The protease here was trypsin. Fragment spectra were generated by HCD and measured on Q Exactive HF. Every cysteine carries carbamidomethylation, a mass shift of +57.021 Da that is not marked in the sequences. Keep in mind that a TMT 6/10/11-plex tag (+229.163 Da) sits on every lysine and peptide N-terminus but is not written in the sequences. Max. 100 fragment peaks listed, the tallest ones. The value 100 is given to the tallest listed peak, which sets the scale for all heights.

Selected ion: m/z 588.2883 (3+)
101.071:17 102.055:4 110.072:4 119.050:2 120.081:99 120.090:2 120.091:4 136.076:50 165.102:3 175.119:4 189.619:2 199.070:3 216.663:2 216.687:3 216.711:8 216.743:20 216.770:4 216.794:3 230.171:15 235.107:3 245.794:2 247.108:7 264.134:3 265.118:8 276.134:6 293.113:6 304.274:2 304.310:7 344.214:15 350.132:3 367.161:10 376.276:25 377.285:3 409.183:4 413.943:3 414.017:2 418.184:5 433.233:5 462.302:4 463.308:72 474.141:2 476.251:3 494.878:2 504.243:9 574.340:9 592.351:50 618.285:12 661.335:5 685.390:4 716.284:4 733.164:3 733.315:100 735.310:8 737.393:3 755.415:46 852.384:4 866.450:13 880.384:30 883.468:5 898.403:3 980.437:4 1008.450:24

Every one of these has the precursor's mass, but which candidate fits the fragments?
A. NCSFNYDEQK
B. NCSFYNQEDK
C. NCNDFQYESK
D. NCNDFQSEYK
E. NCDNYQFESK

C, sequence NCNDFQYESK. Matched b and y ions stand at 4 for A, 3 for B, 11 for C, 9 for D and 6 for E.

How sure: almost certain, 99%
Explained peaks:
m/z 101.071: immonium Q
m/z 102.055: immonium E
m/z 120.081: immonium F
m/z 136.076: immonium Y
m/z 230.171: whole tag
m/z 265.118: int(YE-CO)
m/z 276.134: int(FQ)
m/z 293.113: int(YE)
m/z 344.214: b1
m/z 376.276: y1
m/z 433.233: y5-H2O++
m/z 463.308: y2
m/z 476.251: a2
m/z 504.243: b2
m/z 574.340: y3-H2O
m/z 592.351: y3
m/z 618.285: b3
m/z 716.284: b4-NH3
m/z 733.315: b4
m/z 755.415: y4
m/z 852.384: a5
m/z 866.450: y5-NH3
m/z 880.384: b5
m/z 883.468: y5
m/z 1008.450: b6